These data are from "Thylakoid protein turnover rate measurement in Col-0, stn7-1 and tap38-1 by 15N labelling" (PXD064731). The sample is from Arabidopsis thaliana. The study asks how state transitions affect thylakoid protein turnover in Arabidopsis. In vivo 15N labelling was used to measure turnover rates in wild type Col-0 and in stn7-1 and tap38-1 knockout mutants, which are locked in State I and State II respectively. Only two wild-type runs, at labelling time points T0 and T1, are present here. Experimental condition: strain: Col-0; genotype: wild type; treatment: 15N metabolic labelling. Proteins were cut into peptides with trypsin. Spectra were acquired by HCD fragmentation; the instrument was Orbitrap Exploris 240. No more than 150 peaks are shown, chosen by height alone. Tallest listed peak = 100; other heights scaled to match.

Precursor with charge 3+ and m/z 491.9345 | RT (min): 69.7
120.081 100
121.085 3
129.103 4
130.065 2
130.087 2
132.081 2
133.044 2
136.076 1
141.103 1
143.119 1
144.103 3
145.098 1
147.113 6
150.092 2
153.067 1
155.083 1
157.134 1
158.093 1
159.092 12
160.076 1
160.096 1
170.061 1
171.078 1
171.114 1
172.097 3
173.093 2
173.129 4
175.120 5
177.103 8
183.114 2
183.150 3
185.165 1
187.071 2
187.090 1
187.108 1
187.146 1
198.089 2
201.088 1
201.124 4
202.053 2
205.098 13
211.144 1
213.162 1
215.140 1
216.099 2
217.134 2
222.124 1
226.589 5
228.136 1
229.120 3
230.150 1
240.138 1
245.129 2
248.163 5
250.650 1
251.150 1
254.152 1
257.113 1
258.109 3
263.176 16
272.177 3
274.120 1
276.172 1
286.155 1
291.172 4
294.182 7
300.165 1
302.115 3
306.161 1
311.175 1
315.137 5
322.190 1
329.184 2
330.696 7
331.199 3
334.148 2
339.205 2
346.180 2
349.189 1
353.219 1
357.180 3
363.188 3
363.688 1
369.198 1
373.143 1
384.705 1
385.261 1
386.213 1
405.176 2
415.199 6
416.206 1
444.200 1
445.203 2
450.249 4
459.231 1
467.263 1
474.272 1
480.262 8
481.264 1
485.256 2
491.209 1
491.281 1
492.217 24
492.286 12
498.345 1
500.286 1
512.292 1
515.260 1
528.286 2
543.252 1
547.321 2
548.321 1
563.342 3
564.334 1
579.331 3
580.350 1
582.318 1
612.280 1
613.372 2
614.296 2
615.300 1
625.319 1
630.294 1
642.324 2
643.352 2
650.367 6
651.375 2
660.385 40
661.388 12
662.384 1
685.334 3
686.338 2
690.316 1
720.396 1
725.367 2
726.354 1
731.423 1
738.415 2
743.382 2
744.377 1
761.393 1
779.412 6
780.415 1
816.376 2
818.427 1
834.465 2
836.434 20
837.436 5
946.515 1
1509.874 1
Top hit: LDWLNTAPLQFR
Reliability: very strong
Elemental formula: C69H104N18O18 | Theoretical neutral mass: 1472.7776 Da | Precursor mass error: +2.8 ppm | Share of listed intensity explained: 46% | Bonds covered: 9 of 11 | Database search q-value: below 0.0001 | Stretches of unproven order: L1-D2, P8-L9
Peak assignments:
120.08: F immonium
660.39: y5+
661.39: y5+ isotope
159.09: W immonium
330.70: y5++
415.20: b3+
175.12: y1+
450.25: y3+
201.12: a2+
183.15: internal PL-CO
121.09: F immonium isotope
331.20: y5++ isotope
302.12: internal DW
229.12: b2+
198.09: internal NT-H2O
329.18: internal LNT
528.29: b4+
643.35: y5-NH3+
339.21: internal PLQ
725.37: b6-H2O+
743.38: b6+
216.10: internal NT
173.09: internal TA
642.32: b5+
158.09: y1-NH3+
416.21: b3+ isotope
322.19: y2+
160.10: W immonium isotope
311.18: internal LNT-H2O
228.14: internal LN
726.35: b6-NH3+
731.42: y6+
946.52: y8+
274.12: internal DW-CO
515.26: internal WLNT
211.14: internal PL
145.10: internal TA-CO
500.29: a4+
155.08: internal TA-H2O
Likely also present: FGEAVWFK, 2+, precursor 492.25. Ions: y1+ 147.11, b2+ 205.10, y2+ 294.18, b4+ 405.18, y3+ 480.26, y4+ 579.33, y5+ 650.37, y6+ 779.41, y7+ 836.43